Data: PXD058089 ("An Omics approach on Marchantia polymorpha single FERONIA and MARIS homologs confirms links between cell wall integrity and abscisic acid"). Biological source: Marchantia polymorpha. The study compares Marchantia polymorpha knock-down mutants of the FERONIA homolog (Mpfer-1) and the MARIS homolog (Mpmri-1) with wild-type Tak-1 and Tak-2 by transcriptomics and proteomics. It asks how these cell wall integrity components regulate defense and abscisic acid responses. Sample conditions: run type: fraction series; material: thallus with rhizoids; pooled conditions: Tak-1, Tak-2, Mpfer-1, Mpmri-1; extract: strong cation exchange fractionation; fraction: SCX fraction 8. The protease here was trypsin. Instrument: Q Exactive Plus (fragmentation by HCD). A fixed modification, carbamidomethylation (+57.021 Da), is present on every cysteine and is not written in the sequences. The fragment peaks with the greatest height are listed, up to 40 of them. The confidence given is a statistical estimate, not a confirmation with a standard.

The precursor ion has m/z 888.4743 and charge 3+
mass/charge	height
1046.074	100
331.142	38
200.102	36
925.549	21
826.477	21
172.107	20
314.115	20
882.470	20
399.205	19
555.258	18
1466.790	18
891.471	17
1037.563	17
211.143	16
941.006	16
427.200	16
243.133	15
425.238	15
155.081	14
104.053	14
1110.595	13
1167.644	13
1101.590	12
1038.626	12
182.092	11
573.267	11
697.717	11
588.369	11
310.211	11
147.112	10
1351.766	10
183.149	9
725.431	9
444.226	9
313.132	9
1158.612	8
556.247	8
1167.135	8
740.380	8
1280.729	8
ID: QAMLEPLVDTVDANQIVTHSQLLK, 0.99
Modified residues: none | Chemical formula: C116H195N31O38S | Monoisotopic mass: 2662.4000 Da | Precursor mass error: +0.4 ppm | Share of listed intensity explained: 92% | Bond coverage: 15 of 23 | Order not fixed by the main ion series: Q1-A2, P6-L7, D9-V11, N14-Q15, S20-L23
Labelled peaks: y19^2 1046.074 | b3 331.142 | b2 200.102 | y8 925.549 | y7 826.477 | a2 172.107 | b3-NH3 314.115 | b8 882.470 | b5-H2O 555.258 | y13 1466.790 | y16^2 891.471 | y19-NH3^2 1037.563 | internal PL 211.143 | y17^2 941.006 | b4-NH3 427.200 | internal LE 243.133 | internal PLVD 425.238 | imm M 104.053 | y20^2 1110.595 | y21^2 iso1 1167.644 | y20-H2O^2 1101.590 | y9 1038.626 | b2-H2O 182.092 | b5 573.267 | y5 588.369 | internal PLV 310.211 | y1 147.112 | y12 1351.766 | internal PL-CO 183.149 | y6 725.431 | b4 444.226 | b3-H2O 313.132 | y21-NH3^2 1158.612 | b5-NH3 556.247 | y21^2 1167.135 | y11 1280.729